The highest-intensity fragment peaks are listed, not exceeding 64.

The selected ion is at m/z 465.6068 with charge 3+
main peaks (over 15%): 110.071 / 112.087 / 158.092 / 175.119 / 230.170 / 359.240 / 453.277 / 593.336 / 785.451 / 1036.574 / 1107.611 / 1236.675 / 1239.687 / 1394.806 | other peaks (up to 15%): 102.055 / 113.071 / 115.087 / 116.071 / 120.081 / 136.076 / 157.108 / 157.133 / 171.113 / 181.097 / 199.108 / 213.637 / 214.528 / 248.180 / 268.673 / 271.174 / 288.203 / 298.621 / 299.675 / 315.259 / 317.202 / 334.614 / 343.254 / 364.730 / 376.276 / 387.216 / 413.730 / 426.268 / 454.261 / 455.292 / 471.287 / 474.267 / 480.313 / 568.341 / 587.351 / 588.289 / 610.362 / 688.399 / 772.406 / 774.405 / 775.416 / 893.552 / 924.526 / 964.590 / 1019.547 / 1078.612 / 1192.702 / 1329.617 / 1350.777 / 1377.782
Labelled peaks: 110.071 -> immonium H; 112.087 -> immonium R-NH3; 157.108 -> y1-H2O; 158.092 -> y1-NH3; 171.113 -> int. PT-CO; 175.119 -> y1; 181.097 -> int. PT-H2O; 199.108 -> int. PT; 230.170 -> tag ion; 271.174 -> y2-NH3; 288.203 -> y2; 317.202 -> b1; 359.240 -> y3; 426.268 -> a2; 454.261 -> b2; 474.267 -> y4; 587.351 -> y5; 593.336 -> b3-NH3; 610.362 -> b3; 688.399 -> y6; 785.451 -> y7; 924.526 -> y8-NH3; 1019.547 -> b7-NH3; 1036.574 -> b7; 1078.612 -> y9; 1107.611 -> b8; 1394.806 -> p
First choice: (tmt)-SHRPTLDALR (confident, 99%)
Formula: C57[13C]4H104N19[15N]O17 | Theoretical neutral mass: 1393.7993 Da | Precursor mass error: -0.5 ppm | Intensity explained: 68% | Backbone bonds with an ion: 9 of 9 | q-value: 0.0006 | Observed mass: 1393.799 Da | Order taken from the database: none

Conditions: The biological source of the sample is Homo sapiens. Sample conditions: material: esophageal biopsy; multiplexed: Barrett's esophagus, paired adjacent normal and non-Barrett's control biopsies. The sample was digested using trypsin. The instrument in this experiment was Q Exactive HF-X. Note that fragments of known charge are reported as if singly charged.